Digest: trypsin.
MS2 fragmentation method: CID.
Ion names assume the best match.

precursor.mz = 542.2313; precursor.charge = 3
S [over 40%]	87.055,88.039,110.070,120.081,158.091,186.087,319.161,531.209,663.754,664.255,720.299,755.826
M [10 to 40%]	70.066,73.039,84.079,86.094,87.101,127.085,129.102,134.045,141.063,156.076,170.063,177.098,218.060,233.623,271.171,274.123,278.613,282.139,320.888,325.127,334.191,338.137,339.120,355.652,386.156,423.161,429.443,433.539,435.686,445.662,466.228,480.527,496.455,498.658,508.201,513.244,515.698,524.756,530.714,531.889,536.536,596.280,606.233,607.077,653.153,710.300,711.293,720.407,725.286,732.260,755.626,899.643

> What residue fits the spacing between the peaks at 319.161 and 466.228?
It works out to 147.067, which fits phenylalanine (F) (residue mass 147.068).

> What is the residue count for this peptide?
It contains 14 residues.

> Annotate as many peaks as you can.
ion	m/z
L/I immonium	86.094
a1	87.055
D immonium	88.039
H immonium	110.070
F immonium	120.081
y1-H2O	129.102
a2	158.091
b2	186.087
internal-C[Carbamidomethyl]G	218.060
y4++	233.623
a3	271.171
b3-NH3	282.139
y3	319.161
y6++	355.652
y4	466.228
b9++	515.698
y10++	606.233
y11++	663.754
y11++ 13C	664.255
y6	710.300
b6	711.293
y12++	720.299
y13++	755.826

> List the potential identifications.
NALDHC[Carbamidomethyl]GFDEFGDK
Posterior probability: 99%
Next best: -

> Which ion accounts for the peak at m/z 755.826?
The ion at m/z 755.826 is y13++, corresponding to the last 13 residues (ALDHCGFDEFGDK), charge 2+.

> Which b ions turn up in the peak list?
b2, b6 and b9.

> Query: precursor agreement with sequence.
theoretical_mz=542.2281; error=+6.0 ppm.

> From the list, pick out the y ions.
y3, y4, y6, y10, y11, y12 and y13.